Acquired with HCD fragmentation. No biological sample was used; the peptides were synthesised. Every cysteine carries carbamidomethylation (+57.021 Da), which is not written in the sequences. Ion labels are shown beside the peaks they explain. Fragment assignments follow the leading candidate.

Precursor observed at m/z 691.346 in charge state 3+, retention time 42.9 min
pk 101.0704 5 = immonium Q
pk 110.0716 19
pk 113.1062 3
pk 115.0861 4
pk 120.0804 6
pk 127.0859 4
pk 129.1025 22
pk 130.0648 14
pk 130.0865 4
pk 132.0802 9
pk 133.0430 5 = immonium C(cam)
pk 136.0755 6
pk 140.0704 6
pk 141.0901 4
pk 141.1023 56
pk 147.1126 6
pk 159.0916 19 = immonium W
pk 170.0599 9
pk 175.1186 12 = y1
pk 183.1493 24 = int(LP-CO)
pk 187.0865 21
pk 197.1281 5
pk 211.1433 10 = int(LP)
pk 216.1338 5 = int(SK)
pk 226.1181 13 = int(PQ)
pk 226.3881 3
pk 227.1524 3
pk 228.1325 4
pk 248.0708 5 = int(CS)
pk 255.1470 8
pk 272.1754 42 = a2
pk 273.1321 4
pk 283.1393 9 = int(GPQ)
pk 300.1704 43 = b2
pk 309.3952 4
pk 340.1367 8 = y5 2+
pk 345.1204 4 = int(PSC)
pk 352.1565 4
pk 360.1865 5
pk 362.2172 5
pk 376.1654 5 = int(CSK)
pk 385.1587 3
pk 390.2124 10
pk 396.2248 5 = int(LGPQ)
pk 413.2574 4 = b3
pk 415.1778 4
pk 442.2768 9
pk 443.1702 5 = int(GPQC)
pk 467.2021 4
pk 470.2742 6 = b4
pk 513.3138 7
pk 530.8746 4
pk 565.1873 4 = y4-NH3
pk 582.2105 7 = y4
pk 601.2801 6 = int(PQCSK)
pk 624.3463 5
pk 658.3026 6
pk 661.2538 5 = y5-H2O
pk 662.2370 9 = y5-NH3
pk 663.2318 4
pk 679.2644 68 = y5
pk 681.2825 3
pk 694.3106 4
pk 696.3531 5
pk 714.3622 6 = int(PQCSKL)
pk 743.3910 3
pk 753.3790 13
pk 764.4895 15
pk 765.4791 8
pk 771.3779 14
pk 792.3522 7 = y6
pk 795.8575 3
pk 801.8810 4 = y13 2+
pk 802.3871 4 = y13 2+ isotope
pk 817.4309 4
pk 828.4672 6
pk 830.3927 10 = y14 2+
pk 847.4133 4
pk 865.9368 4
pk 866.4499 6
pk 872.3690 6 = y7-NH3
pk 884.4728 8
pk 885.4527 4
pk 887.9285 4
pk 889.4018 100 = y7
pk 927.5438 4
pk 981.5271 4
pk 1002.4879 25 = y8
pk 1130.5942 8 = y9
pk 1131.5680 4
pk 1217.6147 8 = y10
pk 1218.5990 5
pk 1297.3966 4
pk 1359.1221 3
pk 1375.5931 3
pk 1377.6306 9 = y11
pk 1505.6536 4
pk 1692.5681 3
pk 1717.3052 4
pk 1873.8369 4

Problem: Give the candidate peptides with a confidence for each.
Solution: LWLGPQCSKLPLPSCCR
Probability: 95%

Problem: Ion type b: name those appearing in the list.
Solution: b2, b3 and b4.

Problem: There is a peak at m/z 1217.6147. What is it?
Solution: What appears at m/z 1217.6147 is y10, namely the last 10 residues (SKLPLPSCCR), charge 1+.